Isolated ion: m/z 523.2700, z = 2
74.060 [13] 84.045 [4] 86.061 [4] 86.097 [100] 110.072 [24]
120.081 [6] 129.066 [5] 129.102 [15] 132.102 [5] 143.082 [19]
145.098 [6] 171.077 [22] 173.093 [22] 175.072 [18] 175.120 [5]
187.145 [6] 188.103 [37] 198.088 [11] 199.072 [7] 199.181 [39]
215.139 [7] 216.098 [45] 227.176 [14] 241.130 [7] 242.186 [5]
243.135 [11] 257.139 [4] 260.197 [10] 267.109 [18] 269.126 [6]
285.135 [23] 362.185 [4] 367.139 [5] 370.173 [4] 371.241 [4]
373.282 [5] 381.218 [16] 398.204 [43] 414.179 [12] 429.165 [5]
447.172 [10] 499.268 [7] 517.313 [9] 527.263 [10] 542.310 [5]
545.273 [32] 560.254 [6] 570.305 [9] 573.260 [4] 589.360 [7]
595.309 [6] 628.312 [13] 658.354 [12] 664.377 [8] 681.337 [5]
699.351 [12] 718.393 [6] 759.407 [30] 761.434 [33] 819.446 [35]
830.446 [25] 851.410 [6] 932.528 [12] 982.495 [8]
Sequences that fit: {"NTATIFHEL": 0.99}
Formula: C47H72N12O15; Precursor error: +1.4 ppm; Matched intensity: 57%; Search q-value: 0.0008; Species: Homo sapiens; Neutral mass: 1044.525 Da; Order taken from the database: N1-T2, H7-E8
Peak labels:
  74.060 imm. T
  84.045 imm. E-H2O
  86.097 imm. L/I
  110.072 imm. H
  120.081 imm. F
  132.102 y1
  145.098 int(TA-CO)
  173.093 int(TA)
  187.145 int(TI-CO)
  188.103 a2
  198.088 b2-H2O
  199.072 b2-NH3
  215.139 int(TI)
  216.098 b2
  243.135 y2-H2O
  257.139 int(FH-CO)
  267.109 int(HE)
  269.126 b3-H2O
  285.135 int(FH)
  370.173 b4-H2O
  398.204 y3
  414.179 int(FHE)
  499.268 int(TIFH)
  527.263 y4-H2O
  545.273 y4
  658.354 y5
  759.407 y6
  830.446 y7
Likely co-fragmented peptide: ILTESEIKL, charge 2, m/z 523.31; its peaks: b2 227.176, y2 260.197, y3 373.282, y5 589.360, y7 819.446, y8 932.528

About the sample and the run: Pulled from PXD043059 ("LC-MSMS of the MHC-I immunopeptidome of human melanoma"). The sample derives from Homo sapiens. Conditions of this sample: extract: MHC class I immunoprecipitated peptides. No protease step here; the peptides were measured undigested. The instrument in this experiment was orbitrap.